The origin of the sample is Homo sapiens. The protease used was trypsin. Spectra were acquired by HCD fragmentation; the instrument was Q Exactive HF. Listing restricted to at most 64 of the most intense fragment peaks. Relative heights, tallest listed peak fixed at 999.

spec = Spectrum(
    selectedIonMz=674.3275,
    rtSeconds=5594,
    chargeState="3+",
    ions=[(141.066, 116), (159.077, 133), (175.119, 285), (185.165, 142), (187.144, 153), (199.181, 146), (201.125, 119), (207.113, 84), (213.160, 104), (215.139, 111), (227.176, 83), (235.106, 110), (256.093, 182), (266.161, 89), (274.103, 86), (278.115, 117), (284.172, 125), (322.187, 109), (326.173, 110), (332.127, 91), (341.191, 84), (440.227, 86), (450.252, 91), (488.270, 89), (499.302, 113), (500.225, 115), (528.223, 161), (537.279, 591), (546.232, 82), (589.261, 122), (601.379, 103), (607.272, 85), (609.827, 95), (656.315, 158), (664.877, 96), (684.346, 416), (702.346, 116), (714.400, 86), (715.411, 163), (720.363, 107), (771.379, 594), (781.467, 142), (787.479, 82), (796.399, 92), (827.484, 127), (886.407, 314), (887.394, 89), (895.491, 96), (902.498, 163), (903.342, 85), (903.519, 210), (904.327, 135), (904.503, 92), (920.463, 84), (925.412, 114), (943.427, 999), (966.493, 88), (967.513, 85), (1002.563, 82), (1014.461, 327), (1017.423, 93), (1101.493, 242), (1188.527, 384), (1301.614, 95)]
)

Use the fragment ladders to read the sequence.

Precursor (3+) at m/z 674.3275: neutral mass 2019.961 Da.

y ladder, starting at 19.018 for water plus a proton, read from the C-terminus:
y1 175.119: +156.101 = R
y2 322.187: +147.068 = F
y4 537.279: +215.092 = a mass that would fit N + T, or Q + S
y5 684.346: +147.067 = F
y6 771.379: +87.033 = S
y7 886.407: +115.028 = D
y8 943.427: +57.020 = G
y9 1014.461: +71.034 = A
y10 1101.493: +87.032 = S
y11 1188.527: +87.034 = S
y12 1301.614: +113.087 = L/I
Interval from the last y ion to the full peptide (MH+): 719.35 = a stretch that the mass alone does not identify

The b series is read from the N-terminus and starts from a proton (1.007):
b2 159.077: +158.070 = a mass that would fit A + S, or G + T
b3 274.103: +115.026 = D
b(n) 607.272: +333.169 = a stretch that the mass alone does not identify
b(n) 720.363: +113.091 = L/I

Putting the steps together: [gap 158.070]D[gap 333.169]LLSSAGDSF[gap 215.092]FR. This is not a full sequence. Mass does not tell L from I, so L stands for either.

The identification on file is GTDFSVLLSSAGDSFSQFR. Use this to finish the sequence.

GT weighs 158.069, for the gap of 158.070.
FSV weighs 333.169, for the gap of 333.169.
SQ weighs 215.091, for the gap of 215.092.
Peptide mass: 2019.954 Da (calculated).

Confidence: 0.99
Peak identities: b2-H2O 141.066, b2 159.077, y1 175.119, internal VL-CO 185.165, internal LL-CO 199.181, internal LS 201.125, internal FS-CO 207.113, internal VL 213.160, internal LL 227.176, internal FS 235.106, b3-H2O 256.093, b3 274.103, y2 322.187, y4 537.279, b6-H2O 589.261, b6 607.272, y5 684.346, b7-H2O 702.346, b7 720.363, y6 771.379, y7 886.407, y8-H2O 925.412, y8 943.427, y9 1014.461, y10 1101.493, y11 1188.527, y12 1301.614